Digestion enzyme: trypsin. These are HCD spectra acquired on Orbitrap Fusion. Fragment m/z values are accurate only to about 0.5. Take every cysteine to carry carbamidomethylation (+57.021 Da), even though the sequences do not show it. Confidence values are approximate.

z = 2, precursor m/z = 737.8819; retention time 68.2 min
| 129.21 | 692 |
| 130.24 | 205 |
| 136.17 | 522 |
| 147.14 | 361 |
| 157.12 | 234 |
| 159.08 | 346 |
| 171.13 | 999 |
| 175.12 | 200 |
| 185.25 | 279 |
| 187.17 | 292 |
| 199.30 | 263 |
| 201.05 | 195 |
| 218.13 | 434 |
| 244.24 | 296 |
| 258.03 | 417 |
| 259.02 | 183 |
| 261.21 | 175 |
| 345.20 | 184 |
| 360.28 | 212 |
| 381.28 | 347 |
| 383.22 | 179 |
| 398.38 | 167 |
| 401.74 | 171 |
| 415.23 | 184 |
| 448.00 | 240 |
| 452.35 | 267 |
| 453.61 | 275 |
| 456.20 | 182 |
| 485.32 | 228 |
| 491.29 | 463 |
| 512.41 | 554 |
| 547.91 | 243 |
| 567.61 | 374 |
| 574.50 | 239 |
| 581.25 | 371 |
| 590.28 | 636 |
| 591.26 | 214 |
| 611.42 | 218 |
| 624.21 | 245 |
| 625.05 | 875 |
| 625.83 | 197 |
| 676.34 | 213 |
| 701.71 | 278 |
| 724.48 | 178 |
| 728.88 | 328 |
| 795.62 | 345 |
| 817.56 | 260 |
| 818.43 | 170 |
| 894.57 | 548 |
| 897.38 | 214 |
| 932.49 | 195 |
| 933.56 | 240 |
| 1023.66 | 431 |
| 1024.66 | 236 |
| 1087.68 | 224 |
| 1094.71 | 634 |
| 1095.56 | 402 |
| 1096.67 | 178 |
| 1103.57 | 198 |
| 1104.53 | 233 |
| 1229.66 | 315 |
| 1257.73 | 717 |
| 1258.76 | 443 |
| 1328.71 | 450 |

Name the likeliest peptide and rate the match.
{"[Gln->pyro-Glu]-QDDRIALVEAYAK": "99%"}

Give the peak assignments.
147.14: y1+ +K | 218.13: y2+ +A | 381.28: y3+ +Y | 452.35: y4+ +A | 581.25: y5+ +E | 567.61: y10++ | 625.05: y11++ +D | 611.42: b5+ | 795.62: b7+ +AL | 398.38: b7++ | 894.57: b8+ +V | 448.00: b8++ | 1023.66: b9+ +E | 512.41: b9++ | 1094.71: b10+ +A | 547.91: b10++ | 1257.73: b11+ +Y | 1328.71: b12+ +A | 129.21: y1-H2O+ | 199.30: a2+ | 728.88: p-H2O++ | 136.17: immonium Y | 1024.66: b9+ iso1 | 1095.56: b10+ iso1 | 1258.76: b11+ iso1

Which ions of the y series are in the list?
y1, y2, y3, y4, y5, y10 and y11.

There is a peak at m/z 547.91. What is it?
m/z 547.91 is b10++: the first 10 residues (QDDRIALVEA), charge 2+.